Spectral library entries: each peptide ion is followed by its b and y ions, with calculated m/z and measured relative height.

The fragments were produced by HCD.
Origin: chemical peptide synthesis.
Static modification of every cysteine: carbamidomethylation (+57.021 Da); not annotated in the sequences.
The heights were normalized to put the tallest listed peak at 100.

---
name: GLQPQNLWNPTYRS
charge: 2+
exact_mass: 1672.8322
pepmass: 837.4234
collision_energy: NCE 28
mz: [106.050, 171.113, 262.151, 299.171, 623.315, 688.341, 737.358, 752.371, 923.437, 1036.521, 1150.564, 1249.632, 1278.623, 1375.675]
h: [2, 21, 7, 12, 75, 60, 46, 5, 57, 19, 28, 6, 9, 100]
assignment: ["y1", "b2", "y2", "b3", "y5", "y11^2", "y6", "y12^2", "y7", "y8", "y9", "b11", "y10", "y11"]

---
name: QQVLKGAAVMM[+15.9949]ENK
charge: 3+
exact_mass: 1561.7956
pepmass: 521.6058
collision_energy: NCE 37
mz: [147.113, 257.124, 261.156, 356.193, 390.198, 537.234, 547.770, 668.274, 767.343, 838.380, 966.438, 1094.533]
h: [58, 10, 62, 9, 18, 49, 8, 100, 27, 18, 27, 8]
assignment: ["y1", "b2", "y2", "b3", "y3", "y4", "y10^2", "y5", "y6", "y7", "y9", "y10"]

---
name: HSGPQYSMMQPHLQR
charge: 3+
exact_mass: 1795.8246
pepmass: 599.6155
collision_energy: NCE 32
mz: [175.119, 225.098, 254.119, 277.164, 282.120, 303.178, 325.690, 335.651, 379.167, 379.172, 389.720, 416.262, 444.687, 455.240, 507.231, 510.207, 520.760, 553.320, 564.276, 645.808, 650.373, 670.294, 691.292, 747.834, 757.326, 778.432, 786.874, 811.864, 830.390, 888.367, 909.472, 1019.407, 1040.513, 1127.545, 1147.466, 1290.608, 1418.667]
h: [9, 21, 2, 7, 3, 8, 24, 3, 7, 7, 1, 13, 2, 2, 17, 1, 1, 12, 2, 2, 100, 9, 2, 1, 15, 16, 3, 1, 3, 20, 16, 10, 7, 8, 6, 6, 1]
assignment: ["y1", "b2", "b5^2", "y4^2", "b3", "y2", "y5^2", "b6^2", "b7^2", "b4", "y6^2", "y3", "b8^2", "y7^2", "b5", "b9^2", "y8^2", "y4", "y9^2", "y10^2", "y5", "b6", "b12^2", "b13^2", "b7", "y6", "y13^2", "b14^2", "y14^2", "b8", "y7", "b9", "y8", "y9", "b10", "y10", "y11"]

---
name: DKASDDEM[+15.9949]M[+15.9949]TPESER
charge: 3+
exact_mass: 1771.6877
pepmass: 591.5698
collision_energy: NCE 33
mz: [175.119, 244.129, 309.148, 315.166, 391.194, 454.669, 520.236, 617.289, 632.252, 718.337, 761.295, 865.372, 908.330]
h: [6, 12, 24, 5, 14, 11, 7, 100, 9, 17, 12, 9, 10]
assignment: ["y1", "b2", "y5^2", "b3", "y3", "b8^2", "y4", "y5", "b6", "y6", "b7", "y7", "b8"]